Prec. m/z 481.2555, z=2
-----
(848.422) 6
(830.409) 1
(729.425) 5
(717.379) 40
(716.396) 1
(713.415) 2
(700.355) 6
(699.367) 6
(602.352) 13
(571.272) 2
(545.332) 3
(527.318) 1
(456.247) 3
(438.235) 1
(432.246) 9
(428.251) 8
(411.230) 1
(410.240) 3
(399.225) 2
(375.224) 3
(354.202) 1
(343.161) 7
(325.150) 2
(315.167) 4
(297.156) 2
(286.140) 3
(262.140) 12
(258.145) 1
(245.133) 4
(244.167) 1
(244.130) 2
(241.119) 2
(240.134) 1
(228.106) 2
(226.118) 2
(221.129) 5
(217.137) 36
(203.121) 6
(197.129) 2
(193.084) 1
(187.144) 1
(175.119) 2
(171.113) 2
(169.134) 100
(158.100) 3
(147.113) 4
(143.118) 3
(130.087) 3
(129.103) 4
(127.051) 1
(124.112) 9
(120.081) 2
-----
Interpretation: LMN(deam)GLGIDK, almost certain
Bonds covered: 8 of 8; Protein's organism: Homo sapiens
Fragment assignments:
-----
(848.422) 6 [y8]
(830.409) 1 [y8-H2O]
(729.425) 5 [n/a]
(717.379) 40 [y7]
(716.396) 1 [n/a]
(713.415) 2 [n/a]
(700.355) 6 [y7-NH3]
(699.367) 6 [y7-H2O]
(602.352) 13 [y6]
(571.272) 2 [n/a]
(545.332) 3 [y5]
(527.318) 1 [y5-H2O]
(456.247) 3 [n/a]
(438.235) 1 [n/a]
(432.246) 9 [y4]
(428.251) 8 [n/a]
(411.230) 1 [n/a]
(410.240) 3 [n/a]
(399.225) 2 [internal LGID]
(375.224) 3 [y3]
(354.202) 1 [n/a]
(343.161) 7 [internal N(deam)GLG]
(325.150) 2 [n/a]
(315.167) 4 [n/a]
(297.156) 2 [n/a]
(286.140) 3 [internal N(deam)GL]
(262.140) 12 [y2]
(258.145) 1 [n/a]
(245.133) 4 [b2]
(244.167) 1 [n/a]
(244.130) 2 [y2-H2O]
(241.119) 2 [n/a]
(240.134) 1 [n/a]
(228.106) 2 [n/a]
(226.118) 2 [n/a]
(221.129) 5 [n/a]
(217.137) 36 [a2]
(203.121) 6 [n/a]
(197.129) 2 [n/a]
(193.084) 1 [n/a]
(187.144) 1 [n/a]
(175.119) 2 [n/a]
(171.113) 2 [internal GL]
(169.134) 100 [n/a]
(158.100) 3 [n/a]
(147.113) 4 [y1]
(143.118) 3 [internal GL-CO]
(130.087) 3 [y1-NH3]
(129.103) 4 [y1-H2O]
(127.051) 1 [n/a]
(124.112) 9 [n/a]
(120.081) 2 [n/a]
-----

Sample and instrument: Biological source: Homo sapiens. The peptides come from proteins digested with trypsin. These are HCD spectra.